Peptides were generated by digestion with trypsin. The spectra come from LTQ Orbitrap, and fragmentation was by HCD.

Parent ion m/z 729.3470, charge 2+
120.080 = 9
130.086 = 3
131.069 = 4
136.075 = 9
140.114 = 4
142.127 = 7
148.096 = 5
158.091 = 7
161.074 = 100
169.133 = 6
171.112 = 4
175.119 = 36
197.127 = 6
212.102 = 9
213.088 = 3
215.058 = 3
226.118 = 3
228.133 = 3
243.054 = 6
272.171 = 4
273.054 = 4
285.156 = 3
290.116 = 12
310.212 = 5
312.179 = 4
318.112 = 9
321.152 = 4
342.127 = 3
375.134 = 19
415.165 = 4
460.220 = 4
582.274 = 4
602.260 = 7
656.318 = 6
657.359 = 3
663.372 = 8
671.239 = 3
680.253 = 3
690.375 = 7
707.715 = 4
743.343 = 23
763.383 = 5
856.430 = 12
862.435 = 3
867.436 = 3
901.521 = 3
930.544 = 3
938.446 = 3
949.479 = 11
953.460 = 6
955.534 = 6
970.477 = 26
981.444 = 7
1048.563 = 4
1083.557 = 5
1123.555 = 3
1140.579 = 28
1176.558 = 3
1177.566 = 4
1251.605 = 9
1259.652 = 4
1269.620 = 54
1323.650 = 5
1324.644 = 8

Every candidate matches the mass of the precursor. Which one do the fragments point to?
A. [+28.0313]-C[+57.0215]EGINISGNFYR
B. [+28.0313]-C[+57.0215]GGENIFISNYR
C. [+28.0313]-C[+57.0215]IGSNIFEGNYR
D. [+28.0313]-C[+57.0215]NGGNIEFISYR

Option A, [+28.0313]-C[+57.0215]EGINISGNFYR.

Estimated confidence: fairly confident, 90%
Peaks accounted for: y1 = 175.12; y5 = 656.32; y6 = 743.34; y7 = 856.43; y8 = 970.48; y9 = 1083.56; y10 = 1140.58; y11 = 1269.62; b2 = 318.11; b3 = 375.13; b5 = 602.26; y1-NH3 = 158.09; y2-NH3 = 321.15; y10-NH3 = 1123.56; y11-H2O = 1251.61; a1 = 161.07; a2 = 290.12; GI internal = 171.11; IN internal = 228.13; GIN internal = 285.16; Imm-F = 120.08; Imm-Y = 136.08